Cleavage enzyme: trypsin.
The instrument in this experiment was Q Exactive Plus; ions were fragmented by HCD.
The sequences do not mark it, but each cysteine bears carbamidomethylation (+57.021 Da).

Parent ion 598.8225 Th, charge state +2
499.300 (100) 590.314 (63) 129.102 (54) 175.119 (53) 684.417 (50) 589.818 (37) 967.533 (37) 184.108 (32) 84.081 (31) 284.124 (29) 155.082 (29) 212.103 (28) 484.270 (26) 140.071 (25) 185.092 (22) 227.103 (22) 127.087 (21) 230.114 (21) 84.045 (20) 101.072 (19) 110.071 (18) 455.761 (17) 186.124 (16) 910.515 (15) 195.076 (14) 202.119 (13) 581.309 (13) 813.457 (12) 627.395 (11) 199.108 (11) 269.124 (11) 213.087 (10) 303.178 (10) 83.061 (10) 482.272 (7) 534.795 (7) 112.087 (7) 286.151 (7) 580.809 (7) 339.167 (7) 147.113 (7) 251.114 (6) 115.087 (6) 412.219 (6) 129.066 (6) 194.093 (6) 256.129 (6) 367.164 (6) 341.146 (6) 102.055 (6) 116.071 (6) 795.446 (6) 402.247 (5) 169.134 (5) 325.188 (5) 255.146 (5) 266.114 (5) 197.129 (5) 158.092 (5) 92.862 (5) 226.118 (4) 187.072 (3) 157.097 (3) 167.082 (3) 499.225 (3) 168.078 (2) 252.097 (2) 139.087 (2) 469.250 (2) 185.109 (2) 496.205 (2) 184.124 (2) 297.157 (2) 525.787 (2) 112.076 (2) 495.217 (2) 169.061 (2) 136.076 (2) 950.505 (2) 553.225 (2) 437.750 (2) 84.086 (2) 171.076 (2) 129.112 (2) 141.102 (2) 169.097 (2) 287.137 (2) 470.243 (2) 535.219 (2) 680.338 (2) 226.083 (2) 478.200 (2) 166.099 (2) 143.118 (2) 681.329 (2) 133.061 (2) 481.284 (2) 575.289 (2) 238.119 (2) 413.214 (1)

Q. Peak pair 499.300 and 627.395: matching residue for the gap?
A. Observed difference: 128.095. Matching residue: lysine (K). Residue mass: 128.095.

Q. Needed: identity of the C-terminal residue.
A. Arginine, symbol R.

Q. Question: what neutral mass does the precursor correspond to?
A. (m/z − 1.00728) × 2 = 1195.630 Da.

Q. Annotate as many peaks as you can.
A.
y4: 499.300
precursor-NH3++: 590.314
y1: 175.119
y6: 684.417
precursor-H2O++: 589.818
y9: 967.533
K-NH3 immonium: 84.081
internal-GPE: 284.124
internal-GP: 155.082
b2-H2O: 212.103
y9++: 484.270
internal-PE: 227.103
internal-GP-CO: 127.087
b2: 230.114
E-H2O immonium: 84.045
a1: 101.072
y8++: 455.761
internal-GK: 186.124
y8: 910.515
a2: 202.119
y7: 813.457
y5: 627.395
internal-PE-CO: 199.108
b3-H2O: 269.124
b2-NH3: 213.087
y2: 303.178
y4-NH3: 482.272
y10++: 534.795
R-NH3 immonium: 112.087
y2-NH3: 286.151
internal-PEGK: 412.219
internal-TGP: 256.129
b4-NH3: 367.164
internal-GPEG: 341.146
E immonium: 102.055
y7-H2O: 795.446
y3: 402.247
internal-PV-CO: 169.134
internal-PVQ: 325.188
internal-GPE-H2O: 266.114
internal-PV: 197.129
y1-NH3: 158.092
internal-EG: 187.072
b5-NH3: 496.205
y10-H2O++: 525.787
b5-H2O: 495.217
internal-EG-H2O: 169.061
y9-NH3: 950.505
b6-NH3: 553.225
R immonium: 129.112
b3: 287.137
b7-H2O: 680.338
internal-TGP-H2O: 238.119

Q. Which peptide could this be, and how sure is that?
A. QTGPEGKPVQR - very high, 99%